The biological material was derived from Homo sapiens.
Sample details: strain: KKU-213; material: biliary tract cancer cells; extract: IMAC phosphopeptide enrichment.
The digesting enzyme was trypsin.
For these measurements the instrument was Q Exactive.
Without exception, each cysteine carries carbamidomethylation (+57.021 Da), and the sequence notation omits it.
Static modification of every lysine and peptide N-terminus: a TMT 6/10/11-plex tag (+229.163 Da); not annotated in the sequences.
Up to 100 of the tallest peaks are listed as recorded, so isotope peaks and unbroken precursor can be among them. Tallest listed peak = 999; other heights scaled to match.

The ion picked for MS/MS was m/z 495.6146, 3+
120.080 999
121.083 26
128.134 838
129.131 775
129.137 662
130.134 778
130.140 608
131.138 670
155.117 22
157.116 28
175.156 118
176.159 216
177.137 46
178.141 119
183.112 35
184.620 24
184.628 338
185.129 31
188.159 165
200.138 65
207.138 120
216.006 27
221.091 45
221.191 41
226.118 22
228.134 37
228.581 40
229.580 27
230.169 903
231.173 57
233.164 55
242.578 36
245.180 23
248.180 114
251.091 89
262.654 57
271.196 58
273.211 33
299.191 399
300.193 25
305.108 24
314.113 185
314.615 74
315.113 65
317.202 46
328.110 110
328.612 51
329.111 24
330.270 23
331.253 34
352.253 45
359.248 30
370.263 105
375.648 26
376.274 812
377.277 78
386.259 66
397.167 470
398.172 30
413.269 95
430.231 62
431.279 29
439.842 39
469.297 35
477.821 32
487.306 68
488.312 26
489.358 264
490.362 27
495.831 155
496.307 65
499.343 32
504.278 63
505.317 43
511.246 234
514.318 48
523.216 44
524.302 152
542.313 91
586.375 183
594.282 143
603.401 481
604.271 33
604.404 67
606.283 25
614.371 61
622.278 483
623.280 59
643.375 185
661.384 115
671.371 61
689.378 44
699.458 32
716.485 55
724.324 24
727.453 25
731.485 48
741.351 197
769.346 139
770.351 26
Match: S[Phospho]PQFINLK (confidence 99%)
Formula: C60[13C]8H112N13[15N]2O19P; Precursor error: +0.9 ppm; Matched intensity: 68%; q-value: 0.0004; Protein: PHD finger protein 3 (PHF3, Q92576); Location: 1642-1649; Precursor neutral mass: 1483.822 Da; Order taken from the database: P2-Q3
Ions assigned: 120.080 is imm(F), 121.083 is imm(F) 13C, 128.134 is tag reporter, 129.131 is tag reporter, 129.137 is tag reporter, 130.134 is tag reporter, 130.140 is tag reporter, 131.138 is tag reporter, 200.138 is internal-IN-CO, 226.118 is internal-PQ, 228.134 is internal-IN, 230.169 is cleaved tag, 231.173 is cleaved tag 13C, 245.180 is y2++, 359.248 is y1-NH3, 376.274 is y1, 377.277 is y1 13C, 397.167 is b1, 398.172 is b1 13C, 489.358 is y2, 490.362 is y2 13C, 524.302 is b3-H3PO4, 586.375 is y3-NH3, 594.282 is a3, 603.401 is y3, 604.271 is b3-H2O, 604.404 is y3 13C, 622.278 is b3, 623.280 is b3 13C, 671.371 is b4-H3PO4, 699.458 is y4-NH3, 716.485 is y4, 741.351 is a4, 769.346 is b4, 770.351 is b4 13C